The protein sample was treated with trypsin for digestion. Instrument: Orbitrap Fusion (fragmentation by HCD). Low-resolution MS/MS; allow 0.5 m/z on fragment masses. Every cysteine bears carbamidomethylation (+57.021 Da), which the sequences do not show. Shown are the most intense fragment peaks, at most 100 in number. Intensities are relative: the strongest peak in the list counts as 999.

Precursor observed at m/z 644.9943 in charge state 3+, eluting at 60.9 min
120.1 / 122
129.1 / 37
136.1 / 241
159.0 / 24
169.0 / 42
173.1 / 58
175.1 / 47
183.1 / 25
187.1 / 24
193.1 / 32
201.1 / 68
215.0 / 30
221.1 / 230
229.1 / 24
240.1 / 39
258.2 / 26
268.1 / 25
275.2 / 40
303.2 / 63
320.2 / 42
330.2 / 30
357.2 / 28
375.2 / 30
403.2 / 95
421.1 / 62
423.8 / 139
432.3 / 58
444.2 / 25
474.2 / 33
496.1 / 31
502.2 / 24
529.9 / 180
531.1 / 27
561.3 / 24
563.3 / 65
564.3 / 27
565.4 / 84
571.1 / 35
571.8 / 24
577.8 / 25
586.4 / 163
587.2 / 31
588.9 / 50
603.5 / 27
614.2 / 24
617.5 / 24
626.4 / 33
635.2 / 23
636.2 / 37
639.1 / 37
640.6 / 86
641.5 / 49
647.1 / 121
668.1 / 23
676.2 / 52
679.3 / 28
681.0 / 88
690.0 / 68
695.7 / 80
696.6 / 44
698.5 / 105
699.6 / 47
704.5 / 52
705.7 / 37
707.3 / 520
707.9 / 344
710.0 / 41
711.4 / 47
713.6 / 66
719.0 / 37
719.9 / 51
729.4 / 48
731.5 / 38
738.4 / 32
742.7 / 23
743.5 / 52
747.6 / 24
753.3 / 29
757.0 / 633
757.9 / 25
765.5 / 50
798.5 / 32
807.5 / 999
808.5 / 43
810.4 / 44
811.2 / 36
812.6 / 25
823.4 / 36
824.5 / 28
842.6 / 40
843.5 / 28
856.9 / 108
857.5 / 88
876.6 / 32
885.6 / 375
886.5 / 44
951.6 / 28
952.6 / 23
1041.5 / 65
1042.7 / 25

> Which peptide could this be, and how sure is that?
- YGVTVEIIPDREEEGAR [high, 99%]

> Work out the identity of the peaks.
136.1 → Y immonium
175.1 → y1
221.1 → b2
303.2 → y3
320.2 → b3
403.2 → b4-H2O
421.1 → b4
423.8 → y7++
432.3 → y4
529.9 → y9++
561.3 → y5
586.4 → y10++
698.5 → y12-H2O++
707.3 → y12++
757.0 → y13++
807.5 → y14++
856.9 → y15++
885.6 → y16++

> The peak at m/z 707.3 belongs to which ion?
The signal at m/z 707.3 is annotated y12++: the last 12 residues (EIIPDREEEGAR), charge 2+.

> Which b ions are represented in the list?
b2, b3 and b4.